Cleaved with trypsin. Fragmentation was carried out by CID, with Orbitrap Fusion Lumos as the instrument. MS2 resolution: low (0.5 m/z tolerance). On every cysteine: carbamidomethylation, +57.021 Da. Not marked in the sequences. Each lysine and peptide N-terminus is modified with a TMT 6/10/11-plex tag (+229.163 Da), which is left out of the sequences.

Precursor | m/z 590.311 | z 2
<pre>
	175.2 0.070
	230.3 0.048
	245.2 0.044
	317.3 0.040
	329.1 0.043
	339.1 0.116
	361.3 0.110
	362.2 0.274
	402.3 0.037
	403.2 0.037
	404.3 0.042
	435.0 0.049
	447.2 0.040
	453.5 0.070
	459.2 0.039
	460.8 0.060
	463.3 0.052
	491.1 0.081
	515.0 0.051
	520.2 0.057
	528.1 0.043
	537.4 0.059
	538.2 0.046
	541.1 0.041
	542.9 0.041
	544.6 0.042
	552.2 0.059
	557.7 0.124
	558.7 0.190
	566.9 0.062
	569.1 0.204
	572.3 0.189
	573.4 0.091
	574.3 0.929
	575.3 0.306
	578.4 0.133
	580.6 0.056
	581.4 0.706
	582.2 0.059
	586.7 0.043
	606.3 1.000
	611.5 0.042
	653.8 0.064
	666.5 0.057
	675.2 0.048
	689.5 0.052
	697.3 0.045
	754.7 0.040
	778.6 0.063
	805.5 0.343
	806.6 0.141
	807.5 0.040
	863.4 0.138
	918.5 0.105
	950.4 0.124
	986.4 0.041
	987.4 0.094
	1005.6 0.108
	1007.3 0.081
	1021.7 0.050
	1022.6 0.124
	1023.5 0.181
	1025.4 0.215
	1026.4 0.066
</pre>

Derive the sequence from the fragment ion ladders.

The precursor's neutral mass is 1178.607 Da, given m/z 590.311 and charge 2+.

y series, read from the C-terminus, beginning at water plus a proton (19.018):
y1 175.2: +156.2 = R
y ion 574.3: +399.1 = a gap, left open
y ion 863.4: +289.1 = a gap that fits C(+57.02) + E (order open)
Delta (MH+ - last y): 316.2 = S with the terminal +229.16

b ions, from the N-terminus, starting at a proton (1.007):
b1 317.3: +316.3 = S with the terminal +229.16
b2 404.3: +87.0 = S
b3 491.1: +86.8 = S
b4 606.3: +115.2 = D
b6 805.5: +199.2 = a gap that fits A + Q (order open)
b7 918.5: +113.0 = L/I
b8 1005.6: +87.1 = S
Remainder from the last b ion to MH+ minus water: 156.0 = R

Partial sequence: SSSD{199.2}LSR. Mass does not tell L from I, so L stands for either.

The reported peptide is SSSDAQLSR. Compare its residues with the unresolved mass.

AQ weighs 199.096, for the gap of 199.2.
Peptide mass: 1178.609 Da (calculated).

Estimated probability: 99%
Ion assignments: y1 at 175.2 | y5 at 574.3 | y8 at 863.4 | b1 at 317.3 | b2 at 404.3 | b3 at 491.1 | b4 at 606.3 | b6 at 805.5 | b7 at 918.5 | b8 at 1005.6 | b8-H2O at 987.4 | a3 at 463.3 | a4 at 578.4 | parent-H2O++ at 581.4 | y5 isotope at 575.3 | b6 isotope at 806.6